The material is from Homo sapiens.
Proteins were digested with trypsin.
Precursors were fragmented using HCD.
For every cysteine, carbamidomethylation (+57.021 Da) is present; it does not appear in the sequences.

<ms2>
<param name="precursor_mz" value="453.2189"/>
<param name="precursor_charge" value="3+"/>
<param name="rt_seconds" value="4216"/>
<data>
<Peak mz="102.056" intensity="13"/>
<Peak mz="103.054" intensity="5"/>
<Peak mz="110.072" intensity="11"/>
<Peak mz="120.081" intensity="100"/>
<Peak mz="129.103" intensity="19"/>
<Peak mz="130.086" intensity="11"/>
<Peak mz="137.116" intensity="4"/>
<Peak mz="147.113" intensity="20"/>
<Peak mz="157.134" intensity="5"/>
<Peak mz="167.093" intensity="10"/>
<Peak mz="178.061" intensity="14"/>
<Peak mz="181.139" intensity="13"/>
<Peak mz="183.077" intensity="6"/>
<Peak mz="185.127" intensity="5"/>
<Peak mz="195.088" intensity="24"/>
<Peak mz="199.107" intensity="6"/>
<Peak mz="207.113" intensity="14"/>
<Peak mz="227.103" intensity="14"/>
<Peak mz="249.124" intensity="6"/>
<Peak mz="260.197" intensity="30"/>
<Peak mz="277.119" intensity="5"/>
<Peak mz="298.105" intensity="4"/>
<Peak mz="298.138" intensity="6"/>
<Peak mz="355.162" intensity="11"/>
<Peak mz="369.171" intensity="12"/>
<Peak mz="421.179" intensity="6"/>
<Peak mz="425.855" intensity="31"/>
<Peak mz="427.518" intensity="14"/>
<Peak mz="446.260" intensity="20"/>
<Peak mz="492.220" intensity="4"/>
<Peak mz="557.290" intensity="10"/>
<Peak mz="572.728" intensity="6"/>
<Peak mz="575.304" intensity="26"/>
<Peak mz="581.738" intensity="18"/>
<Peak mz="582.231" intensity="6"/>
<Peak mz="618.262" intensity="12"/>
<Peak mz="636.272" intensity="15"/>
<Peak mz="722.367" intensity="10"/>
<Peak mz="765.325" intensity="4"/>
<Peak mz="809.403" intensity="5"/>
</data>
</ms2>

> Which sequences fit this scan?
GHPEAGSFEADLK (prob. 99%)

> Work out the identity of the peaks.
102.056: imm E, 110.072: imm H, 120.081: imm F, 129.103: y(1)-H2O, 130.086: y(1)-NH3, 147.113: y(1), 167.093: a(2), 195.088: b(2), 199.107: internal PE-CO, 227.103: internal PE, 249.124: internal FE-CO, 260.197: y(2), 277.119: internal FE, 298.138: internal PEA, 355.162: internal PEAG, 421.179: b(4), 446.260: y(4), 492.220: b(5), 557.290: y(5)-H2O, 575.304: y(5), 618.262: b(7)-H2O, 636.272: b(7), 722.367: y(6), 765.325: b(8)-H2O, 809.403: y(7)